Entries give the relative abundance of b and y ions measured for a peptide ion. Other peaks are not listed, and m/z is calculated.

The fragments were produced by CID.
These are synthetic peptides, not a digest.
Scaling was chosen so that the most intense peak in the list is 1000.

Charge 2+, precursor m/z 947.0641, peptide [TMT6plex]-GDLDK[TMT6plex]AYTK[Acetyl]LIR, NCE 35
401.29[20] (y3+)
402.22[150] (b2+)
515.30[30] (b3+)
529.82[10] (b6++)
571.39[30] (y4+)
611.35[30] (b7++)
630.33[440] (b4+)
632.40[1000] (y8++)
661.87[20] (b8++)
672.44[50] (y5+)
689.92[50] (y9++)
746.92[550] (b9++)
803.97[170] (y11++)
835.50[80] (y6+)
860.01[190] (b11++)
906.54[100] (y7+)
987.59[60] (b5+)
1058.62[50] (b6+)
1221.69[50] (b7+)
1263.80[450] (y8+)
1322.74[20] (b8+)
1378.83[40] (y9+)
1491.91[120] (y10+)
1492.84[90] (b9+)
1605.93[40] (b10+)
1606.94[30] (y11+)
1719.01[120] (b11+)

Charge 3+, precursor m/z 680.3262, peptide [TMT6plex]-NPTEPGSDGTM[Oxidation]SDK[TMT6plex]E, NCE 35
344.21[114] (b1+)
354.19[91] (y4++)
427.71[227] (y5++)
441.27[114] (b2+)
478.23[159] (y6++)
505.32[591] (y2+)
506.74[250] (y7++)
542.31[250] (b3+)
564.26[250] (y8++)
607.77[795] (y9++)
620.35[659] (y3+)
636.28[409] (y10++)
707.38[1000] (y4+)
749.33[205] (y12++)
768.41[68] (b5+)
799.86[23] (y13++)
825.43[273] (b6+)
848.38[114] (y14++)
854.41[295] (y5+)
912.46[295] (b7+)
946.46[136] (b14++)
955.46[68] (y6+)
1012.48[91] (y7+)
1027.49[205] (b8+)
1084.51[114] (b9+)
1127.51[23] (y8+)
1185.56[114] (b10+)

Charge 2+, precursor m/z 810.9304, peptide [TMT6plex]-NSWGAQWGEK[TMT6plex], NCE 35
344.21[340] (b1+)
376.28[650] (y1+)
431.25[430] (b2+)
505.32[170] (y2+)
562.34[900] (y3+)
617.32[400] (b3+)
674.35[350] (b4+)
745.38[500] (b5+)
748.42[920] (y4+)
873.44[880] (b6+)
876.48[340] (y5+)
947.51[280] (y6+)
1004.54[1000] (y7+)
1059.52[400] (b7+)
1116.54[150] (b8+)
1190.62[460] (y8+)
1245.58[530] (b9+)
1277.65[430] (y9+)

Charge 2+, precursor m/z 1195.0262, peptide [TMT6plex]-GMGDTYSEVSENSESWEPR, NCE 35
401.21[20] (y3+)
418.23[80] (b2+)
475.25[60] (b3+)
567.25[40] (y9++)
587.29[40] (y4+)
590.28[1000] (b4+)
674.33[300] (y5+)
691.33[120] (b5+)
768.33[20] (y13++)
803.37[50] (y6+)
854.39[210] (b6+)
890.40[110] (y7+)
941.42[120] (b7+)
986.41[20] (y17++)
1004.44[440] (y8+)
1051.93[100] (y18++)
1070.47[520] (b8+)
1133.49[140] (y9+)
1169.53[430] (b9+)
1220.52[420] (y10+)
1256.57[110] (b10+)
1319.59[360] (y11+)
1385.61[190] (b11+)
1448.63[110] (y12+)
1499.65[150] (b12+)
1535.66[270] (y13+)
1586.68[40] (b13+)
1698.72[160] (y14+)
1715.73[220] (b14+)
1799.77[750] (y15+)
1802.76[60] (b15+)
1914.80[30] (y16+)
1971.82[120] (y17+)
1988.84[50] (b16+)

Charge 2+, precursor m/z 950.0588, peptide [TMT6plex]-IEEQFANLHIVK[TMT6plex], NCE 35
343.25[160] (b1+)
376.28[970] (y1+)
472.30[400] (b2+)
475.34[1000] (y2+)
476.81[170] (y6++)
585.86[110] (y8++)
588.43[630] (y3+)
601.34[460] (b3+)
649.89[20] (y9++)
712.89[160] (b10++)
725.49[900] (y4+)
729.40[430] (b4+)
778.94[410] (y11++)
838.57[320] (y5+)
876.47[620] (b5+)
952.61[20] (y6+)
1023.65[410] (y7+)
1061.55[500] (b7+)
1170.72[340] (y8+)
1174.63[750] (b8+)
1298.78[260] (y9+)
1311.69[640] (b9+)
1424.77[570] (b10+)
1427.82[250] (y10+)
1523.84[660] (b11+)
1556.86[270] (y11+)

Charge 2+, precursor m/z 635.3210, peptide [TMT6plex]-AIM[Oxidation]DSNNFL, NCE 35
279.17[200] (y2+)
414.29[400] (b2+)
561.33[1000] (b3+)
594.29[200] (y5+)
763.39[200] (b5+)
877.43[200] (b6+)
991.47[800] (b7+)

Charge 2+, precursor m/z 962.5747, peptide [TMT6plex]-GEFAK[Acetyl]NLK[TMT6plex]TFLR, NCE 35
287.19[40] (b1+)
288.20[20] (y2+)
416.23[460] (b2+)
435.27[70] (y3+)
536.32[230] (y4+)
560.86[30] (y7++)
563.30[320] (b3+)
634.34[280] (b4+)
645.91[70] (y8++)
681.43[80] (y9++)
694.92[300] (b8++)
745.44[270] (b9++)
754.96[600] (y10++)
804.45[530] (b5+)
818.98[650] (b10++)
875.52[1000] (b11++)
893.58[270] (y5+)
918.49[360] (b6+)
1006.66[200] (y6+)
1031.57[230] (b7+)
1120.70[540] (y7+)
1290.81[370] (y8+)
1361.85[290] (y9+)
1388.83[200] (b8+)
1489.88[60] (b9+)
1508.92[350] (y10+)
1636.95[80] (b10+)
1637.96[100] (y11+)
1750.03[330] (b11+)

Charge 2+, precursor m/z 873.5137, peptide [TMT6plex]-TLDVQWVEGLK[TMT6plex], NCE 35
331.22[90] (b1+)
376.28[260] (y1+)
444.30[150] (b2+)
489.36[70] (y2+)
546.38[470] (y3+)
559.33[1000] (b3+)
658.40[260] (b4+)
675.42[370] (y4+)
774.49[310] (y5+)
786.46[420] (b5+)
960.57[360] (y6+)
972.54[280] (b6+)
1071.60[370] (b7+)
1088.63[260] (y7+)
1187.70[640] (y8+)
1200.65[320] (b8+)
1257.67[100] (b9+)
1302.73[200] (y9+)
1370.75[140] (b10+)
1415.81[90] (y10+)

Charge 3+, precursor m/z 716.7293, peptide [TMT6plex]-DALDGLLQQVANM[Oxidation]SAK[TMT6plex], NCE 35
341.19[65] (y4++)
345.20[286] (b1+)
376.28[1000] (y1+)
398.22[156] (y5++)
416.23[26] (b2+)
433.73[169] (y6++)
447.31[480] (y2+)
483.27[130] (y7++)
529.32[169] (b3+)
534.34[740] (y3+)
547.30[273] (y8++)
611.33[195] (y9++)
644.35[182] (b4+)
667.87[117] (y10++)
681.38[584] (y4+)
701.37[442] (b5+)
752.92[13] (y12++)
795.42[480] (y5+)
810.43[208] (y13++)
814.45[442] (b6+)
866.46[896] (y6+)
866.98[532] (y14++)
902.50[208] (y15++)
927.53[714] (b7+)
965.53[169] (y7+)
1055.59[260] (b8+)
1093.59[104] (y8+)
1183.65[247] (b9+)
1221.65[65] (y9+)
1282.72[156] (b10+)
1334.73[13] (y10+)
1353.76[143] (b11+)
1467.80[65] (b12+)

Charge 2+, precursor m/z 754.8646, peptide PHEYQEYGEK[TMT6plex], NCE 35
235.12[350] (b2+)
364.16[130] (b3+)
376.28[270] (y1+)
474.20[10] (b7++)
491.76[20] (y6++)
502.71[10] (b8++)
505.32[130] (y2+)
527.22[100] (b4+)
562.34[560] (y3+)
655.28[180] (b5+)
706.34[800] (y9++)
725.40[1000] (y4+)
784.33[210] (b6+)
854.45[380] (y5+)
947.39[250] (b7+)
982.50[340] (y6+)
1004.41[100] (b8+)
1133.45[170] (b9+)
1145.57[460] (y7+)
1274.61[500] (y8+)

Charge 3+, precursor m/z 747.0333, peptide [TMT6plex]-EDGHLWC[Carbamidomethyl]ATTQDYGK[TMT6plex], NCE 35
334.66[110] (b4++)
359.21[30] (b1+)
376.28[110] (y1+)
391.21[90] (b5++)
420.23[10] (y5++)
433.30[460] (y2+)
470.75[50] (y6++)
474.24[150] (b2+)
484.25[180] (b6++)
521.27[20] (y7++)
531.26[60] (b3+)
556.79[20] (y8++)
564.26[430] (b7++)
596.36[550] (y3+)
599.78[520] (b8++)
636.81[80] (y9++)
650.30[150] (b9++)
668.32[210] (b4+)
700.83[110] (b10++)
711.39[740] (y4+)
729.85[270] (y10++)
764.86[250] (b11++)
781.40[370] (b5+)
786.39[20] (y11++)
822.37[1000] (b12++)
839.45[390] (y5+)
883.43[100] (y13++)
903.90[410] (b13++)
932.41[130] (b14++)
940.49[390] (y6+)
967.48[190] (b6+)
1041.54[330] (y7+)
1112.58[140] (y8+)
1127.51[30] (b7+)
1198.55[50] (b8+)
1272.61[90] (y9+)
1299.60[10] (b9+)
1458.69[20] (y10+)